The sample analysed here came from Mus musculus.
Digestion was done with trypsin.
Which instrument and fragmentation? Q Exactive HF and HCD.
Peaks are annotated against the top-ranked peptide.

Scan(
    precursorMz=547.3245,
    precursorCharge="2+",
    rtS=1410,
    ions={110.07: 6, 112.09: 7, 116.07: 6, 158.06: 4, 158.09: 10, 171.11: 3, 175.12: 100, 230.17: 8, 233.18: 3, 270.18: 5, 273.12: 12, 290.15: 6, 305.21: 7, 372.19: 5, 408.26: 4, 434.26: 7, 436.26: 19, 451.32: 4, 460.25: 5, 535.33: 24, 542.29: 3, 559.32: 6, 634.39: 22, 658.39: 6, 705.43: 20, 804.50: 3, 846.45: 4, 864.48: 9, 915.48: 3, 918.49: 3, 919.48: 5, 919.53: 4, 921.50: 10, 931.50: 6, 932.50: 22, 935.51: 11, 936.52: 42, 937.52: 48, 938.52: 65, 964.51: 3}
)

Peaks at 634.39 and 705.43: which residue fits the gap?
That is a gap of 71.04, so it matches alanine (A) (residue mass 71.04).

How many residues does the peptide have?
Residues: 7.

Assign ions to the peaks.
112.09 = immonium R-NH3; 158.09 = y1-NH3; 171.11 = internal VA; 175.12 = y1; 270.18 = internal VVA; 273.12 = y2-NH3; 290.15 = y2; 305.21 = intact tag; 372.19 = y3-NH3; 408.26 = a1; 436.26 = b1; 460.25 = y4; 535.33 = b2; 542.29 = y5-NH3; 559.32 = y5; 634.39 = b3; 658.39 = y6; 705.43 = b4; 804.50 = b5; 919.53 = b6

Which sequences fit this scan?
1. (tmtpro)-MVVAVDR - 0.99

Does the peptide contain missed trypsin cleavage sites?
No.

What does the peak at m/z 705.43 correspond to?
The annotation at m/z 705.43 is b4, which stands for the first 4 residues (MVVA), charge 1+.

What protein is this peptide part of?
Myosin light chain kinase 3 (Mylk3, Q3UIZ8), residues 120 to 126.